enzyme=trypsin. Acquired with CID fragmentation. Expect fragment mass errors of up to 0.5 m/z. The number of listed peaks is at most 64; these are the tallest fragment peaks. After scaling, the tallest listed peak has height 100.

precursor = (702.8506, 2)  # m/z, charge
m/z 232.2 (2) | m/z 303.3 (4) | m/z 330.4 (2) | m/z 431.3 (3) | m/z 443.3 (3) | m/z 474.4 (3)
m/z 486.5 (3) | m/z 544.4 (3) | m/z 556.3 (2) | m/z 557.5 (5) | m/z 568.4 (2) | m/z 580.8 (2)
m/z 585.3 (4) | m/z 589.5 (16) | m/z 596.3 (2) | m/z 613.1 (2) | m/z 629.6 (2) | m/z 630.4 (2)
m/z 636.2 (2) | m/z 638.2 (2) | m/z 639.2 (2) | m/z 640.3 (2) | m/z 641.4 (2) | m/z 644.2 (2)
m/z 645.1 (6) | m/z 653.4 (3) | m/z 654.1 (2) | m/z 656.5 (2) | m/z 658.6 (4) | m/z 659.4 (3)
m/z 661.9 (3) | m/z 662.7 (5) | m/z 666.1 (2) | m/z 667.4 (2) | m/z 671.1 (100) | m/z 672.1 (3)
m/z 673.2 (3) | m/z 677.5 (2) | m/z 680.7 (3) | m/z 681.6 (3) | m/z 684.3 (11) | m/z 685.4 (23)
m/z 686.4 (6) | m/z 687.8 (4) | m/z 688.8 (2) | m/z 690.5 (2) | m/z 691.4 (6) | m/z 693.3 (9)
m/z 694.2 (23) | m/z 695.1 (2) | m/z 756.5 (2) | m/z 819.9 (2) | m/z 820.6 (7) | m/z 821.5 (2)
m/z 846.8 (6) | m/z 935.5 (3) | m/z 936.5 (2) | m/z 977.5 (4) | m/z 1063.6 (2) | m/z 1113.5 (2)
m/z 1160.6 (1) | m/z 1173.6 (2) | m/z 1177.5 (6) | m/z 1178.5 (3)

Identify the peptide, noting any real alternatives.
VQNQDEM(ox)LKAGR (confidence 99%)

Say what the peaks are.
- 303.3: y_3
- 431.3: y_4
- 544.4: y_5
- 585.3: b_5
- 589.5: y_10 2+
- 653.4: y_11 2+
- 691.4: y_6
- 694.2: precursor-H2O 2+
- 820.6: y_7
- 821.5: y_7 isotope
- 935.5: y_8
- 936.5: y_8 isotope
- 1173.6: b_10
- 1177.5: y_10
- 1178.5: y_10 isotope

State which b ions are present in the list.
b5 and b10.

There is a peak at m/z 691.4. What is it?
That's y_6 at m/z 691.4, in other words the last 6 residues (MLKAGR), charge 1+.

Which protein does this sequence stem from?
ADP/ATP translocase (CGI_10025401, K1R0Y9), residues 36 to 47 (not unique: other genes encoding it, 2).

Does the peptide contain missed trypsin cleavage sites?
Missed after K9; count 1.